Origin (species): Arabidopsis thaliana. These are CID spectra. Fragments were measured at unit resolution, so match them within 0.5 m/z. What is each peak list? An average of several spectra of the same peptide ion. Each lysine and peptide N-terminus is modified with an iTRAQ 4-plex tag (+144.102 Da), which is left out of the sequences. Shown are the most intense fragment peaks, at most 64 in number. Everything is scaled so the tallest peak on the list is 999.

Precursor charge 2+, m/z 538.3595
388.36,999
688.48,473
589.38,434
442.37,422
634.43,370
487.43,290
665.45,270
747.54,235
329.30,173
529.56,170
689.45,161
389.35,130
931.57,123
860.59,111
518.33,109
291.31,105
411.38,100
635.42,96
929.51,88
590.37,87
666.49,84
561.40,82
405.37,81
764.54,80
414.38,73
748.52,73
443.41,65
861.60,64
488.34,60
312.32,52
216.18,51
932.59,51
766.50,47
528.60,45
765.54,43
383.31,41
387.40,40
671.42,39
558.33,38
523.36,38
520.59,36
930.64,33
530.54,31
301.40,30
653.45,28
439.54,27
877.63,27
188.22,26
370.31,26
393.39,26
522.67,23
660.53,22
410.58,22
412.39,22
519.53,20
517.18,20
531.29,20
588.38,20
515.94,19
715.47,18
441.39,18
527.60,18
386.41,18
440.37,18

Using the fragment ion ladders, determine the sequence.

The precursor at m/z 538.3595, charge 2+, has a neutral mass of 1074.704 Da.

y series, C-terminal end first, starting from the mass of water plus a proton (19.018):
y1 291.31: +272.29 = K(+144.10)
y2 388.36: +97.05 = P
y3 487.43: +99.07 = V
y4 634.43: +147.00 = F
y5 747.54: +113.11 = L/I
y6 860.59: +113.05 = L/I
Step from the final y ion to the whole peptide (MH+): 215.12 = A with the terminal +144.10

Stepping through the b ions from the N-terminus, beginning from a proton (1.007):
b1 216.18: +215.17 = A with the terminal +144.10
b2 329.30: +113.12 = L/I
b3 442.37: +113.07 = L/I
b4 589.38: +147.01 = F
b5 688.48: +99.10 = V
What is left from the last b ion to MH+ less water: 369.22 = a gap that may be K(+144.10) + P (this step gives no order)

The peptide in the match is AILFVPK, at 1074.704 Da by calculation. Telling L from I takes more than these masses.

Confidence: 99%
Ions assigned: a1 = 188.22, b1 = 216.18, y1 = 291.31, a2 = 301.40, b2 = 329.30, y2-18 = 370.31, y2 = 388.36, y2 M+1 = 389.35, a3 = 414.38, b3 = 442.37, b3 M+1 = 443.41, y3 = 487.43, y3 M+1 = 488.34, parent-18(2+) = 529.56, a4 = 561.40, b4 = 589.38, b4 M+1 = 590.37, y4 = 634.43, y4 M+1 = 635.42, a5 = 660.53, b5 = 688.48, b5 M+1 = 689.45, y5 = 747.54, y5 M+1 = 748.52, y6 = 860.59, y6 M+1 = 861.60